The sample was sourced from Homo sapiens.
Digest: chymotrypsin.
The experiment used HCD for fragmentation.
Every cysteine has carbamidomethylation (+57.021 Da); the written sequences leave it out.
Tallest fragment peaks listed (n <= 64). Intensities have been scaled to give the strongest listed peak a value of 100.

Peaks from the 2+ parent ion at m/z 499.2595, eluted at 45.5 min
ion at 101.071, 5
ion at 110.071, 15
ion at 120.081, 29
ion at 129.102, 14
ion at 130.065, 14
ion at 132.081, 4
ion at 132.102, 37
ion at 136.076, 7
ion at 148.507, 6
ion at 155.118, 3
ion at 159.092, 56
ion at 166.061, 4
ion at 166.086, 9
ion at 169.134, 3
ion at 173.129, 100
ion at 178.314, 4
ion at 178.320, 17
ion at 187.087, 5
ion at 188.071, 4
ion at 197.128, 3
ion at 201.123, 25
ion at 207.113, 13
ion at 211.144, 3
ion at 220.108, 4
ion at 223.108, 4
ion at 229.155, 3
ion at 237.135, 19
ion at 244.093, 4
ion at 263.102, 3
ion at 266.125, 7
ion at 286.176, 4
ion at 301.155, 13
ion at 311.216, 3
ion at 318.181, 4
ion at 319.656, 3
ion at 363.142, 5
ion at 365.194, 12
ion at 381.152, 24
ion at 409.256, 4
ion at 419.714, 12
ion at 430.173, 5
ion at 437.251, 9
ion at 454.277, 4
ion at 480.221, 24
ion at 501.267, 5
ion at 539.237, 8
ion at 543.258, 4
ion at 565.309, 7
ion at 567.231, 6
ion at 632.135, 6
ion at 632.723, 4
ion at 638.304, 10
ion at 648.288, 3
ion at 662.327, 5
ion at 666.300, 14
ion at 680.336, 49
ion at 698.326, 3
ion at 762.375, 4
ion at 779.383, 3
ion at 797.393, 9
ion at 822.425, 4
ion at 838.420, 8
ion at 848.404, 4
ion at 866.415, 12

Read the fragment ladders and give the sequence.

Converting the precursor at m/z 499.2595 (2+) to neutral mass gives 996.504 Da.

The y series goes from the C-terminus, and its starting value is water plus a proton (19.018):
y1 132.102: +113.084 = L/I
y2 318.181: +186.079 = W
y? 698.326: +380.145 = a gap (residues unknown)
y? 797.393: +99.067 = V
Going from the last y ion to the whole peptide (MH+): 200.12 = tentatively L/I + S, or T + V, order unknown

b fragments, read from the N-terminus, starting with one proton (1.007):
b2 201.123: +200.116 = tentatively L/I + S, or T + V, order unknown
b4 437.251: +236.128 = tentatively H + V, order unknown
b5 565.309: +128.058 = Q
b6 680.336: +115.027 = D
b7 866.415: +186.079 = W
Delta (MH+ - H2O - last b): 113.09 = L/I

The complement of y 698.326 lies 137.06 from b 437.251: H

Sequence with mass gaps: [200.116]VHQDWL. L stands for leucine or isoleucine, which have the same mass.

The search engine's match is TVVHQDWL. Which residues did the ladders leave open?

200.116 = TV (calculated 200.116)
The whole peptide comes to 996.503 Da, against 996.504 measured.

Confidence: 98%
Marked peaks:
immonium Q 101.071
immonium H 110.071
y1 132.102
immonium W 159.092
a2 173.129
b2 201.123
int(VH) 237.135
int(QD) 244.093
int(HQ) 266.125
y2 318.181
int(VHQ) 365.194
int(HQD) 381.152
a4 409.256
int(QDW) 430.173
b4 437.251
int(VHQD) 480.221
y4-H2O 543.258
b5 565.309
int(HQDW) 567.231
b6-H2O 662.327
b6 680.336
y5 698.326
y6-H2O 779.383
y6 797.393
a7 838.420
b7-H2O 848.404
b7 866.415